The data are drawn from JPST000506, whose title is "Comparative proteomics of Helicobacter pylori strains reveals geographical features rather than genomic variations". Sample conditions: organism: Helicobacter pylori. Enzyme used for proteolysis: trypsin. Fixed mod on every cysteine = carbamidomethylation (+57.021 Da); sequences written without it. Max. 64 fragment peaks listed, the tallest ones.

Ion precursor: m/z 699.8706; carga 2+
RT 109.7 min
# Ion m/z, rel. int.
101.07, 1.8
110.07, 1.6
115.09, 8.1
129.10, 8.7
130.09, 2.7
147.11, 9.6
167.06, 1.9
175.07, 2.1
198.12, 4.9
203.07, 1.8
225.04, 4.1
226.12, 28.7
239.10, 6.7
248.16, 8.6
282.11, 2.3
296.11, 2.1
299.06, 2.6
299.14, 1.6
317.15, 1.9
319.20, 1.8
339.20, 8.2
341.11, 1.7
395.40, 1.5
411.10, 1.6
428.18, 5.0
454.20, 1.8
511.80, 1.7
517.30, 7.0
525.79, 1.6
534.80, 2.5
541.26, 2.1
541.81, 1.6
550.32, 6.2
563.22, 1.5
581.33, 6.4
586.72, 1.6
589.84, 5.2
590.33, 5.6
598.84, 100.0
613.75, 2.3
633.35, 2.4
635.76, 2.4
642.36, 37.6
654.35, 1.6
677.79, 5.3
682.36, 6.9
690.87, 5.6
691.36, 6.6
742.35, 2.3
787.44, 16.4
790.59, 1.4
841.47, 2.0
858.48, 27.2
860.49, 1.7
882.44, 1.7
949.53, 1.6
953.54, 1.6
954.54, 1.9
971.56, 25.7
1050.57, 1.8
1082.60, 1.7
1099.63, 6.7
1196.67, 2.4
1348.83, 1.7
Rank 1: N(+0.98)SPQLANRPTATK
How sure: 99%
Calculated mass: 1397.7263 Da
Explained intensity: 81%
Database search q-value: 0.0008
Neutral mass: 1397.727 Da
Residues whose order the peaks leave open: N7-R8, P9-T10
Ion assignments:
101.07: immonium Q
129.10: y1-H2O
130.09: y1-NH3
147.11: y1
175.07: a2
198.12: int(PQ-CO)
203.07: b2
226.12: int(PQ)
248.16: y2
282.11: b3-H2O
319.20: y3
339.20: int(PQL)
428.18: b4
517.30: y5
541.26: b5
541.81: y10-NH3²⁺
550.32: y10²⁺
589.84: y11-H2O²⁺
590.33: y11-NH3²⁺
598.84: y11²⁺
633.35: y12-H2O²⁺
642.36: y12²⁺
690.87: p-H2O²⁺
691.36: p-NH3²⁺
787.44: y7
858.48: y8
882.44: b8
953.54: y9-H2O
954.54: y9-NH3
971.56: y9
1082.60: y10-NH3
1099.63: y10
1196.67: y11